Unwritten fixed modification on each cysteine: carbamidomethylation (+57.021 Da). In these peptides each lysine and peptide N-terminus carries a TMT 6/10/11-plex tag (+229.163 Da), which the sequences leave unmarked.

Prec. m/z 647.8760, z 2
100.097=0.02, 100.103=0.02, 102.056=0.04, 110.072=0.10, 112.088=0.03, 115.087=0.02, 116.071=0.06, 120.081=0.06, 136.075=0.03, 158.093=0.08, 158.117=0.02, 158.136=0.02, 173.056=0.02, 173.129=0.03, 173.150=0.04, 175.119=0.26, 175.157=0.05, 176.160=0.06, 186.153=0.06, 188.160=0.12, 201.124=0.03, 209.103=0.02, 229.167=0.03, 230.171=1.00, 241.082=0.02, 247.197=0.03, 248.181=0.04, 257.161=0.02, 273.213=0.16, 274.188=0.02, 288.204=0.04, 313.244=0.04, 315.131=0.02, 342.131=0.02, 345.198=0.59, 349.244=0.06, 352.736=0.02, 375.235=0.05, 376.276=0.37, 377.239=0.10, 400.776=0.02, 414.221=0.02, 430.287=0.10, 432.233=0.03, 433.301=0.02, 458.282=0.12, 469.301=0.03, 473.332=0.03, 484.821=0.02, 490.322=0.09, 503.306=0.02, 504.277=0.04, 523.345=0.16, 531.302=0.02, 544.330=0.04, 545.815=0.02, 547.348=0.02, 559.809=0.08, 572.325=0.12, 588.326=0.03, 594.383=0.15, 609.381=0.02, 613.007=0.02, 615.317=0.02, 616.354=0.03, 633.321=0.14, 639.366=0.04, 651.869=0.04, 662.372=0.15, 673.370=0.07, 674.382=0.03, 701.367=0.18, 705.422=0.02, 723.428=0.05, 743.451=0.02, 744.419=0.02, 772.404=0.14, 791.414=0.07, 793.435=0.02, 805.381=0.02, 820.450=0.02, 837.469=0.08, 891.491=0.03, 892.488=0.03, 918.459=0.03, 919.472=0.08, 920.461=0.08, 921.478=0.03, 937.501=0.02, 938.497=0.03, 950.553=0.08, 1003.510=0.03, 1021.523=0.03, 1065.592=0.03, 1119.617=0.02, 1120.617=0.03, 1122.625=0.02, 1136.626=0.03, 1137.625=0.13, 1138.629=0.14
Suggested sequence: DINEAFK 0.99
Elemental formula: C53[13C]8H97N11[15N]2O17 | Precursor error: +3.1 ppm | Intensity explained: 49% | Bond coverage: 6 of 6 | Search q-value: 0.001 | Measured neutral mass: 1293.737 Da | Stretches of unproven order: none
Explained peaks: E immonium at 102.056; F immonium at 120.081; intact tag at 230.171; internal NEA at 315.131; b1+ at 345.198; y1+ at 376.276; a2+ at 430.287; b2+ at 458.282; y2+ at 523.345; a3+ at 544.330; b3+ at 572.325; y3+ at 594.383; parent-NH3++ at 639.366; a4+ at 673.370; b4+ at 701.367; y4+ at 723.428; b5+ at 772.404; y5+ at 837.469; b6+ at 919.472; y6+ at 950.553
Likely also present: FLGDEETVR, charge 2, m/z 647.85; its peaks: y1+ at 175.119; y2+ at 274.188; y3+ at 375.235; b2+ at 490.322; y4+ at 504.277; b3+ at 547.348; y5+ at 633.321; b4+ at 662.372; b5+ at 791.414; y8+ at 918.459; b6+ at 920.461

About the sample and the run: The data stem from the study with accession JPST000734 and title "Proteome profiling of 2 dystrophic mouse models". Sample from Mus musculus. The proteins were cleaved with trypsin. Instrument: Q Exactive; fragmentation: HCD.